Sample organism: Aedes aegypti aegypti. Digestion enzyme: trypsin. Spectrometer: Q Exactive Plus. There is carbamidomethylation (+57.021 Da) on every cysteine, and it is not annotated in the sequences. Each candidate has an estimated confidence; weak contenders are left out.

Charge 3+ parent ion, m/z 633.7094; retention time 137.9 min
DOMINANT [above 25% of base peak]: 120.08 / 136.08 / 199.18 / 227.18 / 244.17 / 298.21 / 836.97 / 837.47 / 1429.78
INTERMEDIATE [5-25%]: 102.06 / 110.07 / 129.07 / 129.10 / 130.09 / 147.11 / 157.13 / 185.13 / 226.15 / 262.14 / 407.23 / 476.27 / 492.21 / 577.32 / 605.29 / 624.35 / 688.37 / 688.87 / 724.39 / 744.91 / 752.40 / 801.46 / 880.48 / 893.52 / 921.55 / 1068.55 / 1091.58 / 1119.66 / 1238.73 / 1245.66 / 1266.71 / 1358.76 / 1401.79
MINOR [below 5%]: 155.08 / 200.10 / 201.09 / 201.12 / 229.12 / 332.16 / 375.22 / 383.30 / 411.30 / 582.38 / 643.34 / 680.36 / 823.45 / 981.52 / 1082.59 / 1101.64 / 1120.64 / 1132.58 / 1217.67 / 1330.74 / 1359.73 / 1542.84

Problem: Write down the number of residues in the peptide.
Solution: It contains 16 residues.

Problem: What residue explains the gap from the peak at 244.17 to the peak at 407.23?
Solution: The observed gap, 163.06, agrees with the residue mass of tyrosine (Y), 163.06.

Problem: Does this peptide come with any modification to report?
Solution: No, nothing to report.

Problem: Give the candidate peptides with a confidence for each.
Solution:
1. LLALLQRPLEPTFYPK (confidence 99%)

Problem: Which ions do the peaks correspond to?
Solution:
* 102.06 = imm E
* 120.08 = imm F
* 129.10 = y1-H2O
* 130.09 = y1-NH3
* 136.08 = imm Y
* 147.11 = y1
* 157.13 = int LA-CO
* 185.13 = int LA
* 199.18 = a2
* 226.15 = y2-H2O
* 227.18 = b2
* 244.17 = y2
* 298.21 = b3
* 383.30 = a4
* 407.23 = y3
* 411.30 = b4
* 624.35 = y10(2+)
* 688.37 = y11(2+)
* 688.87 = y11(2+) iso1
* 744.91 = y12(2+)
* 752.40 = y6
* 801.46 = y13(2+)
* 836.97 = y14(2+)
* 837.47 = y14(2+) iso1
* 893.52 = y15(2+)
* 1091.58 = y9

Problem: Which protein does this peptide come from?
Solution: Tyrosinase copper-binding domain-containing protein (5566259, A0A1S4G3F7), residues 8 to 23; number of other genes with the same peptide: 3.

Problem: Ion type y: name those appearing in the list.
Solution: y1, y2, y3, y6, y9, y10, y11, y12, y13, y14 and y15.

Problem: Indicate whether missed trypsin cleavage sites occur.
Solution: It has none.

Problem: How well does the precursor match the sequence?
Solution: The m/z calculates to 633.7083, so the error is +1.8 ppm.